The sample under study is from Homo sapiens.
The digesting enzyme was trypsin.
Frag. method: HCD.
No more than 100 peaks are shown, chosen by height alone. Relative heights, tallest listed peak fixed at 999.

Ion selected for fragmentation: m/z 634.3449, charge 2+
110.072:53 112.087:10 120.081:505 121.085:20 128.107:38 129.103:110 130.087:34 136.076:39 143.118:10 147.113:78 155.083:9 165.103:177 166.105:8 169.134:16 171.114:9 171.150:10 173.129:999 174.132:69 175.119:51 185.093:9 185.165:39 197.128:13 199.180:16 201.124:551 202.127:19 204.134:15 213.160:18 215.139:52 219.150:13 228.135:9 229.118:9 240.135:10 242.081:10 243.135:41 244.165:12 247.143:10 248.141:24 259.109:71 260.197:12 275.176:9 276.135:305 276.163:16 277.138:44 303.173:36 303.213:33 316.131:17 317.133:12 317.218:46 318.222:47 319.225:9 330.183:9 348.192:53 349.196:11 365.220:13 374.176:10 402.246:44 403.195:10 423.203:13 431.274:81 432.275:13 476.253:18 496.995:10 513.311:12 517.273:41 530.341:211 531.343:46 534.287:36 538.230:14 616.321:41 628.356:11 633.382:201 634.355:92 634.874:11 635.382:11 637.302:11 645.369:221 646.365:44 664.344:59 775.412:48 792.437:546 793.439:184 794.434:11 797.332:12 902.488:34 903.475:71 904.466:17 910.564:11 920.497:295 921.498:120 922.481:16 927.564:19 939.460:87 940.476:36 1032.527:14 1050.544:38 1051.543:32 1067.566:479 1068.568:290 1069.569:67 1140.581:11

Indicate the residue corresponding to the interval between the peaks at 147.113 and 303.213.
The match is arginine (R): gap 156.100, residue mass 156.101.

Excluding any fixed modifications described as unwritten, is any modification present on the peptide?
Modifications to report: none.

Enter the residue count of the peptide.
Its length is 10 residues.

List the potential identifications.
TVFQFDVQRK - 99%

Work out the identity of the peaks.
112.087 = immonium R-NH3, 120.081 = immonium F, 121.085 = immonium F M+1, 129.103 = y1-H2O, 130.087 = y1-NH3, 147.113 = y1, 173.129 = a2, 174.132 = a2 M+1, 201.124 = b2, 202.127 = b2 M+1, 219.150 = int. VF-CO, 228.135 = int. VQ, 247.143 = int. VF, 248.141 = int. FQ-CO, 276.135 = int. FQ, 277.138 = int. FQ M+1, 303.213 = y2, 330.183 = b3-H2O, 348.192 = b3, 349.196 = b3 M+1, 423.203 = int. FQF, 431.274 = y3, 432.275 = y3 M+1, 476.253 = b4, 513.311 = y4-NH3, 530.341 = y4, 531.343 = y4 M+1, 534.287 = y8²⁺, 538.230 = int. FQFD, 645.369 = y5, 775.412 = y6-NH3, 792.437 = y6, 793.439 = y6 M+1, 902.488 = y7-H2O, 903.475 = y7-NH3, 920.497 = y7, 921.498 = y7 M+1, 1050.544 = y8-NH3, 1051.543 = y8-NH3 M+1, 1067.566 = y8, 1068.568 = y8 M+1, 1069.569 = y8 M+2

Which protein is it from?
Nardilysin (NRDC, O43847), residues 272 to 281.

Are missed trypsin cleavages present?
Yes: after R9 (1 in all).

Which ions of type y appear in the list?
y1, y2, y3, y4, y5, y6, y7 and y8.

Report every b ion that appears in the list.
b2, b3 and b4.